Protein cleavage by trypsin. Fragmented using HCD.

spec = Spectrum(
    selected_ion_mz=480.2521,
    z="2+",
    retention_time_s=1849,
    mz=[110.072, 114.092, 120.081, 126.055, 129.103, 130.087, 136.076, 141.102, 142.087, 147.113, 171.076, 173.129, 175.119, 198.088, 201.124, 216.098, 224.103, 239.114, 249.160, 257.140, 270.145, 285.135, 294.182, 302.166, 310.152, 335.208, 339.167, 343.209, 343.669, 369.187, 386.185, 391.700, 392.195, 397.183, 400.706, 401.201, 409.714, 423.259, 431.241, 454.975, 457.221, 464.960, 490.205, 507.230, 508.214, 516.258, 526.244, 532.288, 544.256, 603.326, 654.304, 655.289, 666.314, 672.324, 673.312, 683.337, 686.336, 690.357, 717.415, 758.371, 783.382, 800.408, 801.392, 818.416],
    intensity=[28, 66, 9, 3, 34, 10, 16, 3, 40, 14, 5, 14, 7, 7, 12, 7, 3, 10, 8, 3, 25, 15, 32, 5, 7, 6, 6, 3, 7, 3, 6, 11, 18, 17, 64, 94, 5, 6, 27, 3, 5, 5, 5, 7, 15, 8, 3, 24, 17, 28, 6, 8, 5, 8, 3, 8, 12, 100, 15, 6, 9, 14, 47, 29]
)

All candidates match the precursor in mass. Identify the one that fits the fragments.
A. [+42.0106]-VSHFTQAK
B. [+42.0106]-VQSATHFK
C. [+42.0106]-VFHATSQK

B. Count of matched b and y ions: 4 for A, 11 for B and 4 for C.

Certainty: very strong
Annotated peaks:
110.07	Imm-H
114.09	a1
120.08	Imm-F
129.10	y1-H2O
130.09	y1-NH3
142.09	b1
147.11	y1
198.09	QS-H2O internal
216.10	QS internal
239.11	TH internal
257.14	HF-CO internal
270.15	b2
285.14	HF internal
294.18	y2
302.17	y5^2
310.15	ATH internal
339.17	b3-H2O
386.19	THF internal
397.18	SATH internal
400.71	y7-H2O^2
401.20	y7-NH3^2
409.71	y7^2
431.24	y3
457.22	ATHF internal
532.29	y4
603.33	y5
690.36	y6
800.41	y7-H2O
801.39	y7-NH3
818.42	y7